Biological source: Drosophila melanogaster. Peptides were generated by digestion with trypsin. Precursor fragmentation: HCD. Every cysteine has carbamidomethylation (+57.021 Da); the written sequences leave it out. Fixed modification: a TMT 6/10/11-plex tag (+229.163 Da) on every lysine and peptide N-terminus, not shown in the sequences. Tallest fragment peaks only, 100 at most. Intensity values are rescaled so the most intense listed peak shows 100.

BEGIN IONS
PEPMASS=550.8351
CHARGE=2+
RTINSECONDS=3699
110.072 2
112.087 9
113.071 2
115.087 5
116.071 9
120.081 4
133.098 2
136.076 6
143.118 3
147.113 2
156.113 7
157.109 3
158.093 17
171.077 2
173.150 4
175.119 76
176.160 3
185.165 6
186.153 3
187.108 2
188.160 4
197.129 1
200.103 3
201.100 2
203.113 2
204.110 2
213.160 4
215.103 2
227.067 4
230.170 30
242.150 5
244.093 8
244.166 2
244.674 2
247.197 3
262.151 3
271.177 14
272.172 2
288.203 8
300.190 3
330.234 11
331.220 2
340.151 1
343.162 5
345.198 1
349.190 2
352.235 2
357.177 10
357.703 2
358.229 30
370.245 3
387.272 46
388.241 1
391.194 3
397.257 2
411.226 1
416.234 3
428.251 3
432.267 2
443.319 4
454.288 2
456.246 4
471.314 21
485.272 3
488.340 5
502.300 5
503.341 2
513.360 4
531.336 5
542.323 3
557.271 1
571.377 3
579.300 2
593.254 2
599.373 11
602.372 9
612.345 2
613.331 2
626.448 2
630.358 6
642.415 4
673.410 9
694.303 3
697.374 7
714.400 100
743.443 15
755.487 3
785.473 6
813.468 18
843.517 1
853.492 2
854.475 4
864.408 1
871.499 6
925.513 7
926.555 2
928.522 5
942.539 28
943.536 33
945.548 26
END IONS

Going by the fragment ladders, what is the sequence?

With m/z 550.8351 and charge 2+, the precursor has a neutral mass of 1099.656 Da.

Stepping through the y ions from the C-terminus, beginning from water plus a proton (19.018):
y1 175.119: +156.101 = R
y2 288.203: +113.084 = L/I
y3 387.272: +99.069 = V
y4 502.300: +115.028 = D
y5 630.358: +128.058 = Q
y6 743.443: +113.085 = L/I
From the last y ion to the intact peptide (MH+): 357.22 = Q with the terminal +229.16

b series (read from the N-terminus; start 1.007, a proton):
b1 358.229: +357.222 = Q with the terminal +229.16
b2 471.314: +113.085 = L/I
b3 599.373: +128.059 = Q
b4 714.400: +115.027 = D
b5 813.468: +99.068 = V
b6 926.555: +113.087 = L/I
MH+ - H2O - last b ion: 156.10 = R

With a calculated mass of 1099.655 Da, QLQDVLR is the matched peptide. The ladders do not distinguish L from I.

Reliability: almost certain
Annotation:
714.400 b4
175.119 y1
387.272 y3
230.170 intact tag
358.229 b1
471.314 b2
813.468 b5
158.093 y1-NH3
743.443 y6
271.177 y2-NH3
599.373 b3
330.234 a1
357.177 int(LQD)
112.087 Imm-R-NH3
288.203 y2
244.093 int(QD)
697.374 b4-NH3
785.473 a5
630.358 y5
185.165 int(VL-CO)
242.150 int(LQ)
502.300 y4
343.162 int(QDV)
443.319 a2
456.246 int(LQDV)
213.160 int(VL)
370.245 y3-NH3
542.323 precursor-NH3++
571.377 a3
485.272 y4-NH3
157.109 y1-H2O
613.331 y5-NH3
187.108 int(DV-CO)
215.103 int(DV)
926.555 b6
454.288 b2-NH3
612.345 y5-H2O